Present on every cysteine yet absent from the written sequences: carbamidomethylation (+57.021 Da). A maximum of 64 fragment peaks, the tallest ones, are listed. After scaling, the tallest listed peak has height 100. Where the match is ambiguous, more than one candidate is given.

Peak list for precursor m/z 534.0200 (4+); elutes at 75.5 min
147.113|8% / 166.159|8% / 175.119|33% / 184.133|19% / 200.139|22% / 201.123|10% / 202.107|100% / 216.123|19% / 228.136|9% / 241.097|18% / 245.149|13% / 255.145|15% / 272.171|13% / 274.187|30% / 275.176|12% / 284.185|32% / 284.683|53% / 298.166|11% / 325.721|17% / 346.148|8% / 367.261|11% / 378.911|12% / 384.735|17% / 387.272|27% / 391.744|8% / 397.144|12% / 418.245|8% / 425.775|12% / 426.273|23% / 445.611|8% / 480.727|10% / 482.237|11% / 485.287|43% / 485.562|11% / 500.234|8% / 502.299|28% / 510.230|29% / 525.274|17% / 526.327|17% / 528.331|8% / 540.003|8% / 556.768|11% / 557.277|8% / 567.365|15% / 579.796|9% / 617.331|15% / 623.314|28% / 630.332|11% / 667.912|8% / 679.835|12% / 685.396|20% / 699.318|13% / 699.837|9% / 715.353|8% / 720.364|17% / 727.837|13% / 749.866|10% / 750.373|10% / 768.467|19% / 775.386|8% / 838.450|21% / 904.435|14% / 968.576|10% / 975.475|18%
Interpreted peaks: y1 (175.12); y2 (274.19); b5 (510.23); b6 (623.31); y4 (502.30); y3 (387.27); y9 (975.48); y5 (617.33); y8 (904.44); b4 (397.14); b13 2+ (679.84); a5 (482.24); y10 2+ (556.77); b15-H2O 2+ M+1 (750.37); b15-H2O 2+ (749.87); b11 2+ (579.80); b14 2+ (715.35); y7 (775.39)
Possible peptides:
1) DGSHLIIDGLHAEASDDLVR (0.99)
Modified residues: none
Monoisotopic mass: 2132.0498 Da
Cleavages seen: 13 of 19
Source protein: Mitochondrial intermediate peptidase (Mipep, A6H611)
Residues: 243-262
Protein's organism: Mus musculus
Residues the ladder does not order: D1-H4, I7-L10

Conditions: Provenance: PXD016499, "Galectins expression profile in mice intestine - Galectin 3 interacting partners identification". Species of origin: Mus musculus. Experimental condition: strain: C57BL/6; material: jejunum enterocytes. Protein cleavage by trypsin. For these spectra the fragmentation method was HCD.